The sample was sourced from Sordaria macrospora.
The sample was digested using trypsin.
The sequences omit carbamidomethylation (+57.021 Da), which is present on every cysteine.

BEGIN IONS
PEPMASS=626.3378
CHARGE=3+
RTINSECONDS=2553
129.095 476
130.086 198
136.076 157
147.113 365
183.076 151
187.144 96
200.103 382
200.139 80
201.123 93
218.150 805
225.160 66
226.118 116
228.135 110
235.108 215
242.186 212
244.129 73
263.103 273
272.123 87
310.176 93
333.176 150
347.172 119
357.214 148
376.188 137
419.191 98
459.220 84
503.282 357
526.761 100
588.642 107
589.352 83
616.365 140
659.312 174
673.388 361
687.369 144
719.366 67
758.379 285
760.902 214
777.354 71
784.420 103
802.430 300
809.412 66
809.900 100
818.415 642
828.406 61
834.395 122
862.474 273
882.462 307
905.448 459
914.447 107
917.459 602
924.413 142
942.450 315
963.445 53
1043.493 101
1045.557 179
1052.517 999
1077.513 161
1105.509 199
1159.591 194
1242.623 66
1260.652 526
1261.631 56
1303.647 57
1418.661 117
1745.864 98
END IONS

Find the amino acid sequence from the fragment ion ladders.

Precursor neutral mass is 1875.992 Da (m/z 626.3378, charge state 3+).

Start at 19.018 (water plus a proton) and follow the y series from the C-terminus:
y1 147.113: +128.095 = K
y2 218.150: +71.037 = A
y3 333.176: +115.026 = D
y5 503.282: +170.106 = maybe A + V, or G + L/I; order not shown
y6 616.365: +113.083 = L/I
y7 673.388: +57.023 = G
y8 802.430: +129.042 = E
y9 917.459: +115.029 = D
y10 1045.557: +128.098 = K
y11 1159.591: +114.034 = N
y12 1260.652: +101.061 = T
Subtract the last y ion from the whole peptide (MH+): 616.35 = a gap that this step does not resolve

For the b series, read from the N-terminus and start from a proton (1.007):
b2 242.186: +241.179 = maybe K + L/I; order not shown
b3 357.214: +115.028 = D
b(n) 1261.631: +904.417 = a gap that this step does not resolve

Across the two ladders, b 357.214 to the complement of y 1260.652: 260.14 = maybe F + L/I; order not shown

From these steps alone: <241.179>D<260.14>TNKDEGL<170.106>DAK. I and L are not distinguished.

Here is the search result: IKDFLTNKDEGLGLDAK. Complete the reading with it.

The gap of 241.179 is IK, calculated 241.179.
The gap of 260.14 is FL, calculated 260.152.
The gap of 170.106 is GL, calculated 170.106.
Total: 1875.994 Da calculated, 1875.992 Da from the precursor.

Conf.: 0.99
Peak labels:
- y1-NH3, 130.086
- y1, 147.113
- y2-H2O, 200.139
- y2-NH3, 201.123
- y2, 218.150
- b2-NH3, 225.160
- GLG internal, 228.135
- DF-CO internal, 235.108
- b2, 242.186
- b4-NH3++, 244.129
- DF internal, 263.103
- y3, 333.176
- b3, 357.214
- DFL internal, 376.188
- TNKD internal, 459.220
- y5, 503.282
- y16+++, 588.642
- y6, 616.365
- y7, 673.388
- y13++, 687.369
- y14++, 760.902
- y8-H2O, 784.420
- y8, 802.430
- y15-H2O++, 809.412
- y15-NH3++, 809.900
- y15++, 818.415
- y16++, 882.462
- y9, 917.459
- y10, 1045.557
- y11, 1159.591
- y12-H2O, 1242.623
- y12, 1260.652
- b11, 1261.631